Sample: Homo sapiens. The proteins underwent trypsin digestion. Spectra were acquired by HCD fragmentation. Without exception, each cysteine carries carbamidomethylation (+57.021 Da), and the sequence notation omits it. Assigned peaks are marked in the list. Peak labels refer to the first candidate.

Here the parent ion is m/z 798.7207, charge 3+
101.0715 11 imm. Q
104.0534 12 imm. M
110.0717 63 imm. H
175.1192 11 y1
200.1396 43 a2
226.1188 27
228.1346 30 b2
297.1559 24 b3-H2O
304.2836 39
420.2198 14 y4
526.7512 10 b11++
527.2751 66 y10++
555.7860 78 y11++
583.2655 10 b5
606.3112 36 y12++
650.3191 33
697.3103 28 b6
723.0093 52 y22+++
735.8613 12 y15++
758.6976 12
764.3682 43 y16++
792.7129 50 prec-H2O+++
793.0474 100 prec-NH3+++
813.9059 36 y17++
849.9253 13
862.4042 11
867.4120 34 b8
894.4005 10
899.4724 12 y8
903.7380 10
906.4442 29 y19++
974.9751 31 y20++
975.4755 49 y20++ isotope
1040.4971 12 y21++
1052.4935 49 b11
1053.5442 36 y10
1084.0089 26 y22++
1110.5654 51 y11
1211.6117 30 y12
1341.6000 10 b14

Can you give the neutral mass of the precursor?
2393.140 Da, i.e. (m/z − 1.00728) × 3.

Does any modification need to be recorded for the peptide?
Modifications to report: none.

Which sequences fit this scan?
* NISMHNAVGGAMTGPGTHQLSSAR (0.99)